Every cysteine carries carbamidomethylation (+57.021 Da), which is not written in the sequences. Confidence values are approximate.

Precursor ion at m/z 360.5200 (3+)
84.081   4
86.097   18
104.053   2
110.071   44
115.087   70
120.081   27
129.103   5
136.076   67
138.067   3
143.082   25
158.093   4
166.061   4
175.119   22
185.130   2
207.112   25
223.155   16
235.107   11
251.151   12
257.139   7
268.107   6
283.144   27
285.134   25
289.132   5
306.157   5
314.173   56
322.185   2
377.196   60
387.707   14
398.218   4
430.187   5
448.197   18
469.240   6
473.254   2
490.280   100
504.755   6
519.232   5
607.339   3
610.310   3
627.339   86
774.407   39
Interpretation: AAYFHIAMR, 0.99
Mods: none
Matched intensity: 87%
From protein: Leukotriene A(4) hydrolase (SMACR_06601, A0A8S9A0U2)
Observed mass: 1078.538 Da
Fragment ions:
m/z 175.119: y1
m/z 306.157: y2
m/z 377.196: y3
m/z 490.280: y4
m/z 627.339: y5
m/z 314.173: y5++
m/z 469.240: y7++
m/z 504.755: y8++
m/z 143.082: b2
m/z 158.093: y1-NH3
m/z 289.132: y2-NH3
m/z 473.254: y4-NH3
m/z 610.310: y5-NH3
m/z 115.087: a2
m/z 185.130: int IA
m/z 207.112: int AY-CO
m/z 223.155: int HI-CO
m/z 235.107: int AY
m/z 251.151: int HI
m/z 257.139: int FH-CO
m/z 285.134: int FH
m/z 322.185: int HIA
m/z 398.218: int FHI
m/z 448.197: int YFH
m/z 519.232: int AYFH
m/z 86.097: imm(L/I)
m/z 104.053: imm(M)
m/z 110.071: imm(H)
m/z 120.081: imm(F)
m/z 136.076: imm(Y)

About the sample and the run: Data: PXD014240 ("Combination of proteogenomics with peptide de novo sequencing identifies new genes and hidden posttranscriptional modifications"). Sample: Sordaria macrospora. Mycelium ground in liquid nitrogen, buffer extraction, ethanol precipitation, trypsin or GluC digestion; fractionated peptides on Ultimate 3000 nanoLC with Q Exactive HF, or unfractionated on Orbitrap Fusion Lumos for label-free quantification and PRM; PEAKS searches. Conditions of this sample: strain: R19027 (wild type); genotype: wild type; genome: PRJNA391581; material: mycelium; time: 7 days; medium: BMM liquid medium; method: trypsin digestion, pH 8. Cleaved with trypsin.